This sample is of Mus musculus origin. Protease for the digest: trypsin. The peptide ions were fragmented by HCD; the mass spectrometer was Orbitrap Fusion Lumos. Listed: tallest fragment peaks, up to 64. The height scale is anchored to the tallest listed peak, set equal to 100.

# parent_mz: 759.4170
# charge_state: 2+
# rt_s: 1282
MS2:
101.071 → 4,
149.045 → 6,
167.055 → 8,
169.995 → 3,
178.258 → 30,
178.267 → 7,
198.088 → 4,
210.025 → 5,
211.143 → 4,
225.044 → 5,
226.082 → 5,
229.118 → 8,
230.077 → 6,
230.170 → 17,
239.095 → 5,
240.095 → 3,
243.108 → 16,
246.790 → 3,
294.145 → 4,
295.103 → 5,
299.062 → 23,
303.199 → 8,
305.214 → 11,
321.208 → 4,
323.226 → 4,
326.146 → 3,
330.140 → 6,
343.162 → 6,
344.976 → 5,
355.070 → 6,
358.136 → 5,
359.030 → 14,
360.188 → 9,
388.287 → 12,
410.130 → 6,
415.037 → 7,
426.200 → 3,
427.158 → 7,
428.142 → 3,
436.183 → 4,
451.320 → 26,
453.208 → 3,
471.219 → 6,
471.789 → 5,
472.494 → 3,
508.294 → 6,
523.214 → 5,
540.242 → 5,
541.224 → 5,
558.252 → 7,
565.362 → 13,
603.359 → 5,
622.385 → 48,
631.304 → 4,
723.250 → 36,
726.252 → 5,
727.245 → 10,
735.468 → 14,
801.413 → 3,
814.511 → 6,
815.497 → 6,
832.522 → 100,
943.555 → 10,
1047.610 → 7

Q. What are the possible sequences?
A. IDNQSQPLGNK[TMTpro], probability 99%

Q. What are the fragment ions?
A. 451.320 y1, 565.362 y2, 622.385 y3, 735.468 y4, 832.522 y5, 1047.610 y7, 229.118 b2, 343.162 b3, 471.219 b4, 558.252 b5, 815.497 y5-NH3, 943.555 y6-NH3, 453.208 b4-H2O, 540.242 b5-H2O, 541.224 b5-NH3, 211.143 internal-PL, 230.077 internal-DN, 243.108 internal-NQ, 330.140 internal-NQS, 358.136 internal-DNQ, 101.071 Q immonium, 305.214 tag ion